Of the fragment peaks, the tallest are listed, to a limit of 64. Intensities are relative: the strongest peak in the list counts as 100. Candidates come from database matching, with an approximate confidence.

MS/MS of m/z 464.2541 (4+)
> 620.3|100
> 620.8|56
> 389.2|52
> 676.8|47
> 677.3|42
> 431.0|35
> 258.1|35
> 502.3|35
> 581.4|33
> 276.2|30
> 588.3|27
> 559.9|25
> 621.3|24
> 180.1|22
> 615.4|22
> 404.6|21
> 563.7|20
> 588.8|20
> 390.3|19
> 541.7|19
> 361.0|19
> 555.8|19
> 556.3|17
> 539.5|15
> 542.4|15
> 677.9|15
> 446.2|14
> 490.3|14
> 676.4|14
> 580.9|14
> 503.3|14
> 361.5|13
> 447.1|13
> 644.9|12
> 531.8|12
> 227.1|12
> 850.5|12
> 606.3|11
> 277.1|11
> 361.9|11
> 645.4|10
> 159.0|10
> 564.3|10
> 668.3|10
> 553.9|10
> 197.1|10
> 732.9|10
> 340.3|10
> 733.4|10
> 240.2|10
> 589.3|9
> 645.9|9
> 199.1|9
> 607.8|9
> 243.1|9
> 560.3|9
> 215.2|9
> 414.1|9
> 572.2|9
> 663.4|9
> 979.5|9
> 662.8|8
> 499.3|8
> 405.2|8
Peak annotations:
* 159.0 = immonium W
* 243.1 = b2-H2O
* 258.1 = y2-H2O
* 276.2 = y2
* 389.2 = y3
* 502.3 = y4
* 555.8 = b8++
* 581.4 = y13+++
* 607.8 = y9++
* 615.4 = y5
* 620.3 = b9++
* 676.4 = y10++
* 677.3 = b10++
* 732.9 = y11++
Peptide call: LM[Oxidation]ELHRQWELLLEK (confidence 99%)
Precursor error: +0.2 ppm | Cleavages seen: 9 of 13 | Taxon: Homo sapiens | Measured neutral mass: 1852.987 Da | Order not fixed by the main ion series: M2-E3, R6-W8, E13-K14

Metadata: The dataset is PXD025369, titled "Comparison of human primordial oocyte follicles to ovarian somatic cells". The sample derives from Homo sapiens. Sample details: clinical group: ovarian surgery patients. The peptides result from digestion with trypsin. Run on Orbitrap Eclipse, fragmented with HCD. The fragment scans are low resolution (about ±0.5 m/z).